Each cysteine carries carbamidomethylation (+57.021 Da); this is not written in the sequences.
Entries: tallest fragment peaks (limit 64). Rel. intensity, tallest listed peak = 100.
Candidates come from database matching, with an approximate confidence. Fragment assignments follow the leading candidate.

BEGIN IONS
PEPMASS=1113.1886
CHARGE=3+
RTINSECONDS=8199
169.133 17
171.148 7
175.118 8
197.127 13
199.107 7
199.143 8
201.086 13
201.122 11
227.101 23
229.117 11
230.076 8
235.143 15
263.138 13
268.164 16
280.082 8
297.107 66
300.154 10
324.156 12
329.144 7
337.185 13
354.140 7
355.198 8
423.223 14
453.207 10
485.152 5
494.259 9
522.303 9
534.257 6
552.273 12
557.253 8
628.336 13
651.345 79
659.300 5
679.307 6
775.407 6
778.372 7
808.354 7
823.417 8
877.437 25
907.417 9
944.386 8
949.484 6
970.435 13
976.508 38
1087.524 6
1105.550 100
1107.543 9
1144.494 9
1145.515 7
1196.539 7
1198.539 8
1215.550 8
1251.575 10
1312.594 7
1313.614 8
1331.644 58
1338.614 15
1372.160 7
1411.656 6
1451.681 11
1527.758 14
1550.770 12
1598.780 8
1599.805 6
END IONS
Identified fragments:
169.133,internal PV-CO
171.148,a2
197.127,internal PV
199.107,internal EP-CO
199.143,b2
201.086,internal AE
201.122,internal SI
227.101,internal EP
229.117,internal EV
230.076,internal DN
235.143,internal VY-CO
263.138,internal VY
268.164,internal PVA
297.107,y2
300.154,internal VAE
324.156,internal PEP
329.144,internal DNV
354.140,internal SHE
355.198,internal PVAS
423.223,internal PEPV
453.207,internal VSHE
494.259,internal PEPVA
522.303,b5
651.345,b6
877.437,b8
976.508,b9
1105.550,b10
1331.644,b12
1527.758,b14
Best match: VVVSHEPEVEPEPVASIEEEDLDNVAEVYD
Match confidence: high, 90%
Intensity explained: 68%
Precursor neutral mass: 3336.544 Da
Order not shown by the fragments: V3-H5, P7-E8, P11-E12, P13-V14, A15-V28, Y29-D30

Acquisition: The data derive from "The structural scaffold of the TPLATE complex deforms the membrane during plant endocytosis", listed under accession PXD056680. The sample material stems from Arabidopsis thaliana. The protease used was trypsin.